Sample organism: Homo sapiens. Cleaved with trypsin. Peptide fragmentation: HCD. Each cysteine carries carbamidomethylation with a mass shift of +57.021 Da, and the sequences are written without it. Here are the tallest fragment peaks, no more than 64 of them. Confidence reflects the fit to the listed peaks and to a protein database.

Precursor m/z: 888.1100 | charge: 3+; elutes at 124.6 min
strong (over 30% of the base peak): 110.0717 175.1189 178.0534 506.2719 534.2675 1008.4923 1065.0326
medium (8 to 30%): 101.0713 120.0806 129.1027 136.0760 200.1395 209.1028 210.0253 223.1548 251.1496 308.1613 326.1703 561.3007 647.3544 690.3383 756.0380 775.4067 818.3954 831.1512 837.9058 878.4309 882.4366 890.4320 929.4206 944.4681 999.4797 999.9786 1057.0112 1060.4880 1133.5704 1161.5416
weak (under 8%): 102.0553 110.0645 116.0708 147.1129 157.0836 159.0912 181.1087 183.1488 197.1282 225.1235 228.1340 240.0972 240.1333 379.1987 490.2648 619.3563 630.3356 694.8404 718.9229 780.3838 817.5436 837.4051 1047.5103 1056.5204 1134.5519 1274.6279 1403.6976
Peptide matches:
#1 [Gln->pyro-Glu]-QLTAHLQDVNRELTNQQEASVER, very strong, 99%
Modified residues: cyclisation to pyroglutamate on the N-terminus; Monoisotopic mass: 2661.3107 Da; Taxon: Homo sapiens; Measured neutral mass: 2661.308 Da; Residues the ladder does not order: Q1-L2, N15-Q16, S20-E22
Peak identities: immonium Q 101.0713 | immonium E 102.0553 | immonium H 110.0717 | y1 175.1189 | AH-28 internal 181.1087 | a2 197.1282 | AH internal 209.1028 | HL-28 internal 223.1548 | b2 225.1235 | HL internal 251.1496 | b3-18 308.1613 | b3 326.1703 | b4-18 379.1987 | y4 490.2648 | a5 506.2719 | b5 534.2675 | y5 561.3007 | a6 619.3563 | b11^2+ 630.3356 | b6 647.3544 | y6 690.3383 | b12^2+ 694.8404 | b7 775.4067 | y13^2+ 780.3838 | y7 818.3954 | y14^2+ 837.4051 | y14^2+ M+1 837.9058 | y15-17^2+ 878.4309 | p-17^3+ 882.4366 | b8 890.4320 | y8-17 929.4206 | y16^2+ 944.4681 | y17-18^2+ 999.4797 | y17-17^2+ 999.9786 | y17^2+ 1008.4923 | y18-17^2+ 1056.5204 | y9 1060.4880 | y18^2+ 1065.0326 | y19^2+ 1133.5704 | y10 1161.5416 | y11 1274.6279 | y12 1403.6976